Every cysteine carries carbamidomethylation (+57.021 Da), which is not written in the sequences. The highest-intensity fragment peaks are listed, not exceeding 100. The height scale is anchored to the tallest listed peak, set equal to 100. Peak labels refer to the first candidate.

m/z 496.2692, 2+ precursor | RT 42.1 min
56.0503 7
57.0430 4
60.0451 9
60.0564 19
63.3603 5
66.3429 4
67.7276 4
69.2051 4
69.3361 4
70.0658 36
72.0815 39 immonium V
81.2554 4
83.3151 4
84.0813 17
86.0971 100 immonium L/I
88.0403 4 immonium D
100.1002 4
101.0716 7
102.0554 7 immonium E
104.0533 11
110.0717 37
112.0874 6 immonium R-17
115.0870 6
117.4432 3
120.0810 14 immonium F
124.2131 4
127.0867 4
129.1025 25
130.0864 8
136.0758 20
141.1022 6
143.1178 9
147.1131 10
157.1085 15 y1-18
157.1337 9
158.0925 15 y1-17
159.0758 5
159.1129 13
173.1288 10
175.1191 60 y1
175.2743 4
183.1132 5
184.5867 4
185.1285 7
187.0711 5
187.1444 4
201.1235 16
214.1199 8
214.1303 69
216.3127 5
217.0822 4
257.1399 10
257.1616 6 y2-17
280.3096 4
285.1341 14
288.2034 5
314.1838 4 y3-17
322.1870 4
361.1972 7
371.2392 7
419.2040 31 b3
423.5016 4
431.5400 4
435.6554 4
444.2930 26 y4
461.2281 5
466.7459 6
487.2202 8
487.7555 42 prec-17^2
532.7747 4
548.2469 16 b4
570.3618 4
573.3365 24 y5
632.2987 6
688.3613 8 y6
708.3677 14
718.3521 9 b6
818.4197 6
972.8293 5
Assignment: RFDELGVR
Estimated probability: 99%
Calculated mass: 990.5247 Da | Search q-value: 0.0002 | Source protein: Lactoylglutathione lyase (CNAG_04219, J9VU85) | Precursor neutral mass: 990.524 Da | Stretches of unproven order: R1-F2, L5-G6

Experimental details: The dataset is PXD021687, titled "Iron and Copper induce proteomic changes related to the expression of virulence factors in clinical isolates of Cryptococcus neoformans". Species of origin: Cryptococcus neoformans VNI. The sample: strain: clinical isolate 2807 (VNI); material: cytoplasmic protein extract of yeast cells; medium: minimal medium. The peptides result from digestion with trypsin. For these measurements the instrument was Q Exactive HF.